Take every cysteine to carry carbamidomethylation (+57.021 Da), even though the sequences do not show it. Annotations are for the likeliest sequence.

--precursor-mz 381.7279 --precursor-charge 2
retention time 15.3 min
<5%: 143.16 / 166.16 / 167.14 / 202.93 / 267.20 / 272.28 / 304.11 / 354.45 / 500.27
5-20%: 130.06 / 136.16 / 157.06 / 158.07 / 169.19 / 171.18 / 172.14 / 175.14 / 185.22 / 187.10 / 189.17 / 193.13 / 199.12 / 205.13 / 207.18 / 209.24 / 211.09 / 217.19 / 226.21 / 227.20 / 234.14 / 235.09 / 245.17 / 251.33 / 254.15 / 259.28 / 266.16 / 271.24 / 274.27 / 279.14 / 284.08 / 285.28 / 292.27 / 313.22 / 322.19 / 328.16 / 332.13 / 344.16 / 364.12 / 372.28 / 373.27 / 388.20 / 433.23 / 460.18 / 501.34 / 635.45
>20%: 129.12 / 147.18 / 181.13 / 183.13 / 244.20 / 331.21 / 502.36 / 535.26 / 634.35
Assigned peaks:
147.18  y1 +K
244.20  y2 +P
331.21  y3 +S
535.26  y5 +GF
634.35  y6 +V
129.12  y1-H2O
226.21  y2-H2O
313.22  y3-H2O
211.09  b2-NH3
501.34  b5-H2O
502.36  b5-NH3
635.45  y6 isotope
Peptide: KVGFSPK
Confidence: firm, 99%
Alternatives: none found
Elemental formula: C36H59N9O9 | Theoretical neutral mass: 761.4436 Da | Precursor error: -3.0 ppm | Intensity explained: 47% | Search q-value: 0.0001 | Source protein: Eukaryotic peptide chain release factor GTP-binding subunit ERF3B (GSPT2, Q8IYD1) | Organism: Homo sapiens | Observed mass: 761.441 Da | Residues whose order the peaks leave open: G3-F4

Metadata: The sample was taken from Homo sapiens. Conditions of this sample: run type: fraction series; strain: HCCLM3; material: cultured cells; health: hepatocellular carcinoma; medium: DMEM with 10% fetal bovine serum; extract: whole-cell lysate tryptic peptides, high-pH reversed-phase fractionated; fraction: 4. The digesting enzyme was trypsin. Instrument and fragmentation method: Q Exactive HF, HCD. Expect fragment mass errors of up to 0.5 m/z.